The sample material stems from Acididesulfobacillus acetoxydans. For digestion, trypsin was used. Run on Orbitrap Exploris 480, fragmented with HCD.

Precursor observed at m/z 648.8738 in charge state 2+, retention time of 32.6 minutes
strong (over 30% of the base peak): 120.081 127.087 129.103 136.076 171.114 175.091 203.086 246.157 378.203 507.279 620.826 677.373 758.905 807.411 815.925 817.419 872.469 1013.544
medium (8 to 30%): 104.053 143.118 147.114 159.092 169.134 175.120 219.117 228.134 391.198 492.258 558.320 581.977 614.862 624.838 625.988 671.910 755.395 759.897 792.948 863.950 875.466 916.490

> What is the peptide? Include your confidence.
GLLPVQNELWK [confident, 99%]

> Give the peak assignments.
y8 = 1013.544, y1-18 = 129.103, y8^2+ = 507.279, b2 = 171.114, y6 = 817.419, a2 = 143.118, y7 = 916.490, imm. W = 159.092, y1 = 147.114

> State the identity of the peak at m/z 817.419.
m/z 817.419 represents y6, namely the last 6 residues (QNELWK), charge 1+.

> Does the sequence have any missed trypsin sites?
No.

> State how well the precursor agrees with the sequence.
The deviation from the calculated m/z of 648.8692 is +7.1 ppm.